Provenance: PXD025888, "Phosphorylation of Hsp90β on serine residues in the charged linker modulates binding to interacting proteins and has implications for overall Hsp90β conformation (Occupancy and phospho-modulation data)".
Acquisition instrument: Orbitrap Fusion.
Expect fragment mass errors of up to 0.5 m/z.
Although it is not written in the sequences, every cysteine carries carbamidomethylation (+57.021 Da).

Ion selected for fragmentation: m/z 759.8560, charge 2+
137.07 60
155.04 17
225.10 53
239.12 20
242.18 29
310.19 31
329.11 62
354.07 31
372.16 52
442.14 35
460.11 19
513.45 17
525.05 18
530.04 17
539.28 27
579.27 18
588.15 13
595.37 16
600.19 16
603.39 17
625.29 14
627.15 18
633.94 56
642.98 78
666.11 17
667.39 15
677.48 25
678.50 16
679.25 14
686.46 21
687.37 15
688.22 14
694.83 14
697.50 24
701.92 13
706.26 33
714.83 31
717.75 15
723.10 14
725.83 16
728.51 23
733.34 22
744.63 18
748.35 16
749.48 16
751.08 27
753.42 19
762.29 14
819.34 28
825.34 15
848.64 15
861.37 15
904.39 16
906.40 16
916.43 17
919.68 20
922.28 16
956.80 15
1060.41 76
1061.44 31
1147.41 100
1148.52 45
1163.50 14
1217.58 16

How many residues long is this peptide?
A total of 14 residues.

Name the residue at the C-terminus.
That is lysine (K).

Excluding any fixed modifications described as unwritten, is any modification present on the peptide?
Yes, a heavy SILAC label on K14.

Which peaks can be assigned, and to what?
y11 = 1147.41; y12(2+) = 642.98; y10 = 1060.41; y3 = 329.11; y1-18 = 137.07; y2-17 = 225.10; b3 = 372.16; y11+i = 1148.52; y4 = 442.14; b3-18 = 354.07; y10+i = 1061.44; y2 = 242.18; precursor-18(2+) = 751.08; y13(2+) = 686.46; y7 = 753.42; y5 = 579.27; b6 = 603.39; y6 = 666.11; y8 = 916.43; y1 = 155.04; b7-18 = 748.35; b9-18 = 922.28

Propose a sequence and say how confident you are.
FSHSGSYSSHISSK[+8.0142]
Conf.: 99%

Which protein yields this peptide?
Zinc finger E-box-binding homeobox 1 (ZEB1, P37275), residues 277 to 290; it is shared, with other genes numbering 1.